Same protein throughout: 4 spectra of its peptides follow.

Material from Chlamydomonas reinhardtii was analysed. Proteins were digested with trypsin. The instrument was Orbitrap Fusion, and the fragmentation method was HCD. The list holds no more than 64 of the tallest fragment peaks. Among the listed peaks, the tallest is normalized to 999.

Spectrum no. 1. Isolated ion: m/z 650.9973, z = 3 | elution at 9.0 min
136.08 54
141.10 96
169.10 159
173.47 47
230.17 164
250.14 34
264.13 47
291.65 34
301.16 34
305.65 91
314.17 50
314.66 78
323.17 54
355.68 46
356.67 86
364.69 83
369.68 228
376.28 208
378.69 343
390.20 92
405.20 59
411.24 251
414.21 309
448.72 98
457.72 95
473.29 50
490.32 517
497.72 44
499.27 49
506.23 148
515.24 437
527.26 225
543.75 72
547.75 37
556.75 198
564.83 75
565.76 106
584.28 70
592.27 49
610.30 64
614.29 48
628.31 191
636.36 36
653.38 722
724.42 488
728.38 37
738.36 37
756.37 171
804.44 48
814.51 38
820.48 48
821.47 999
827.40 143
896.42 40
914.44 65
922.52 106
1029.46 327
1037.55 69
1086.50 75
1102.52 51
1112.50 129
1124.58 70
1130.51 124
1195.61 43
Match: (tmt)-C(cam)HTQASDTPAYNK(tmt) (99%)
Ions assigned: 136.08 (imm(Y)); 141.10 (int(PA-CO)); 169.10 (int(PA)); 230.17 (cleaved tag); 264.13 (b2^2+); 305.65 (b3-H2O^2+); 314.66 (b3^2+); 369.68 (b4-H2O^2+); 376.28 (y1); 378.69 (b4^2+); 390.20 (b1); 405.20 (b5-H2O^2+); 411.24 (y5^2+); 414.21 (b5^2+); 448.72 (b6-H2O^2+); 457.72 (b6^2+); 473.29 (y2-NH3); 490.32 (y2); 499.27 (a2); 506.23 (b7-H2O^2+); 515.24 (b7^2+); 527.26 (b2); 556.75 (b8-H2O^2+); 565.76 (b8^2+); 610.30 (b3-H2O); 614.29 (b9^2+); 628.31 (b3); 636.36 (y3-NH3); 653.38 (y3); 724.42 (y4); 728.38 (a4); 738.36 (b4-H2O); 756.37 (b4); 804.44 (y5-NH3); 821.47 (y5); 827.40 (b5); 896.42 (b6-H2O); 914.44 (b6); 922.52 (y6); 1029.46 (b7); 1037.55 (y7); 1102.52 (a8); 1112.50 (b8-H2O); 1124.58 (y8); 1130.51 (b8); 1195.61 (y9)

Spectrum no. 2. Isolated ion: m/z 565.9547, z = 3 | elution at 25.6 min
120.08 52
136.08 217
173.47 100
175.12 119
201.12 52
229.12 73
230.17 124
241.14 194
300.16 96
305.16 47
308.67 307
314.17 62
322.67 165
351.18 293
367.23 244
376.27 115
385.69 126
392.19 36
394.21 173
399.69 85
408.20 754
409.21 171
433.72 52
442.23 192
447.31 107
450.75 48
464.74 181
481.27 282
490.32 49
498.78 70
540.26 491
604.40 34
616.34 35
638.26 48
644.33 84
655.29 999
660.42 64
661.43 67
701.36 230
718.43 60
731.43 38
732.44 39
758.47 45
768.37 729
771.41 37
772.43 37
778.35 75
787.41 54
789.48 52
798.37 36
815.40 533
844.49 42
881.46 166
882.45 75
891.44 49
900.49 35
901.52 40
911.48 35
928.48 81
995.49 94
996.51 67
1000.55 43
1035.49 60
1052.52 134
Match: (tmt)-HNYGNLLDMSFR (99%)
Ions assigned: 120.08 (imm(F)); 136.08 (imm(Y)); 175.12 (y1); 201.12 (int(LD-CO)); 229.12 (int(LD)); 230.17 (cleaved tag); 241.14 (b2^2+); 305.16 (y2-NH3); 322.67 (b3^2+); 351.18 (b4^2+); 367.23 (b1); 392.19 (y3-NH3); 399.69 (b5-NH3^2+); 408.20 (b5^2+); 464.74 (b6^2+); 481.27 (b2); 540.26 (y4); 616.34 (a3); 638.26 (y5-NH3); 644.33 (b3); 655.29 (y5); 701.36 (b4); 768.37 (y6); 787.41 (a5); 798.37 (b5-NH3); 815.40 (b5); 881.46 (y7); 900.49 (a6); 928.48 (b6); 995.49 (y8); 1035.49 (y9-NH3); 1052.52 (y9)

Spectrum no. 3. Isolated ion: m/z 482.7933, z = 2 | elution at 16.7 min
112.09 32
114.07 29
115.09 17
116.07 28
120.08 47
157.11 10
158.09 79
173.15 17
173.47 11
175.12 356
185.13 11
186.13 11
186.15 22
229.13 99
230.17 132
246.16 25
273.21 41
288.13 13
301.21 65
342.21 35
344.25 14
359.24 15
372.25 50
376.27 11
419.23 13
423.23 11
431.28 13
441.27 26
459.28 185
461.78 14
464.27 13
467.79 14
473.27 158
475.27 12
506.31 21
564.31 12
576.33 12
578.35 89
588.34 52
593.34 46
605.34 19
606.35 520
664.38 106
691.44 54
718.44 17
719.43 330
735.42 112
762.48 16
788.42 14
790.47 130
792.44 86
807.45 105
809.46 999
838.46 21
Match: (tmt)-AASFLAR (99%)
Ions assigned: 112.09 (imm(R-NH3)); 120.08 (imm(F)); 157.11 (y1-H2O); 158.09 (y1-NH3); 175.12 (y1); 185.13 (int(LA)); 229.13 (y2-NH3); 230.17 (cleaved tag); 246.16 (y2); 273.21 (a1); 301.21 (b1); 342.21 (y3-NH3); 344.25 (a2); 359.24 (y3); 372.25 (b2); 419.23 (int(ASFL)); 431.28 (a3); 441.27 (b3-H2O); 459.28 (b3); 506.31 (y4); 578.35 (a4); 588.34 (b4-H2O); 593.34 (y5); 606.35 (b4); 664.38 (y6); 691.44 (a5); 719.43 (b5); 762.48 (a6); 790.47 (b6)

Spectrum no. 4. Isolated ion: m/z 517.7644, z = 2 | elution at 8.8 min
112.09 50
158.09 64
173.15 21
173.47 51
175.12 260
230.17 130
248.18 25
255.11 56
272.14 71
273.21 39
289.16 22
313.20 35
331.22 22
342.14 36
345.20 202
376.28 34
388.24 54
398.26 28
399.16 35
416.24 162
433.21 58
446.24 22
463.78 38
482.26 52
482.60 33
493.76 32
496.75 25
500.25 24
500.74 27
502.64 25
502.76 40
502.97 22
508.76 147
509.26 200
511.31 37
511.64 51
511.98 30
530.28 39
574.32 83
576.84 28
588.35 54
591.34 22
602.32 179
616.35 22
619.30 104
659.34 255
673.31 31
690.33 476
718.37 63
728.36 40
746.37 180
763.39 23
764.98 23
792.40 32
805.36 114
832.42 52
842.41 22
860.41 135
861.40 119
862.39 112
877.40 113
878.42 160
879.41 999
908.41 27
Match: (tmt)-DAWGSNR (99%)
Ions assigned: 112.09 (imm(R-NH3)); 158.09 (y1-NH3); 175.12 (y1); 230.17 (cleaved tag); 272.14 (y2-NH3); 289.16 (y2); 345.20 (b1); 388.24 (a2); 416.24 (b2); 433.21 (y4); 508.76 (p-H2O^2+); 509.26 (p-NH3^2+); 574.32 (a3); 602.32 (b3); 619.30 (y5); 659.34 (b4); 673.31 (y6-NH3); 690.33 (y6); 718.37 (a5); 728.36 (b5-H2O); 746.37 (b5); 832.42 (a6); 860.41 (b6)

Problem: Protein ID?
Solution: Endoglucanase (CHLRE_17g730550v5, A0A2K3CQY0).

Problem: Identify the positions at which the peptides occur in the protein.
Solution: HNYGNLLDMSFR (25-36), CHTQASDTPAYNK (136-148), AASFLAR (224-230), DAWGSNR (372-378).

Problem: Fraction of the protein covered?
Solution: The sequence coverage is 39 of 814 residues, equal to 5%.